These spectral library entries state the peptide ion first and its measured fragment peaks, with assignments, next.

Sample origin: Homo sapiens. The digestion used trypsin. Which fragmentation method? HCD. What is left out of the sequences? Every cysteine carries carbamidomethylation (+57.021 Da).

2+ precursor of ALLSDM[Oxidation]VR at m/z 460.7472
105.596	2	?
109.766	2	?
120.080	2	?
124.799	2	?
129.103	2	?
145.097	10	?
157.133	100	a2
157.296	2	?
164.041	2	?
171.112	2	?
173.092	4	?
173.128	4	?
175.119	7	y1
184.119	2	?
185.128	49	b2
191.846	2	?
199.180	10	LL-CO internal
201.663	2	?
215.135	3	?
227.177	4	LL internal
243.112	2	?
271.184	3	?
274.188	3	y2
286.368	2	?
367.730	2	?
368.687	8	y6 2+
411.258	2	?
421.228	4	y3
423.812	2	?
472.255	4	y4-CH4SO
476.675	2	?
501.281	2	?
536.250	14	y4
546.289	2	?
559.283	30	y5-CH4SO
560.299	4	?
565.322	2	?
576.036	2	?
619.323	3	?
622.535	3	?
623.196	5	?
623.281	85	y5
624.297	3	?
637.012	2	?
645.359	4	?
672.365	38	y6-CH4SO
673.385	5	?
678.409	4	?
718.372	5	?
736.201	4	?
736.365	90	y6
737.391	4	?
746.417	2	?
747.411	11	?
849.469	4	?
900.115	3	?
Confidence in the match: 0.99

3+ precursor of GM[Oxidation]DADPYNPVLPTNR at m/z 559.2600
116.070	1	?
120.081	5	?
124.039	17	?
129.102	5	?
136.076	33	imm Y
141.066	2	b2-CH4SO
147.112	1	?
159.112	2	?
169.121	1	?
169.133	21	PV-CO internal
175.119	7	y1
185.163	3	?
188.038	11	?
197.128	17	PV internal
201.122	2	?
205.064	11	b2
212.102	3	NP internal
233.128	8	PY-CO internal
244.133	8	y4 2+
244.161	1	?
256.093	2	b3-CH4SO
261.122	7	PY internal
272.133	1	y2-NH3
277.117	2	?
278.112	4	YN internal
278.148	1	?
284.009	2	?
288.202	2	?
289.159	2	y2
292.089	1	?
294.144	2	?
302.102	1	?
310.103	2	?
310.211	5	PVL internal
311.171	2	NPV internal
320.092	9	b3
330.142	1	?
363.131	2	a4
369.640	2	?
375.166	22	PYN internal
376.163	4	?
390.208	5	y3
391.126	6	b4
398.736	15	y7 2+
407.117	1	?
424.145	3	?
438.729	6	?
440.662	1	?
442.155	5	b5-CH4SO
443.237	1	?
460.149	3	?
469.249	4	y4-H2O
470.132	1	?
470.232	7	y4-NH3
487.262	100	y4
488.147	12	b5-H2O
489.140	1	?
490.193	4	DPYN internal
496.991	4	?
506.156	19	b5
530.309	2	?
539.203	3	?
543.288	1	?
549.806	1	?
550.301	2	?
554.259	1	?
571.289	1	PYNPV internal
583.318	2	y5-NH3
585.811	2	y10 2+
600.346	84	y5
601.260	1	?
603.209	10	b6
624.192	1	?
635.324	1	?
659.228	1	?
661.290	2	?
694.251	1	?
699.414	19	y6
702.274	9	b7-CH4SO
707.671	1	?
733.382	2	?
745.401	2	?
748.260	1	b7-H2O
766.269	20	b7
779.434	4	y7-NH3
796.466	79	y7
816.318	4	b8-CH4SO
862.298	3	b8-H2O
863.286	6	b8-NH3
864.302	1	?
865.482	2	?
880.313	32	b8
907.428	2	?
910.508	10	y8
921.467	2	?
1059.398	1	b10-NH3
1073.569	1	y9
1076.432	5	b10
1084.550	4	?
1423.123	1	?
Confidence in the match: 0.90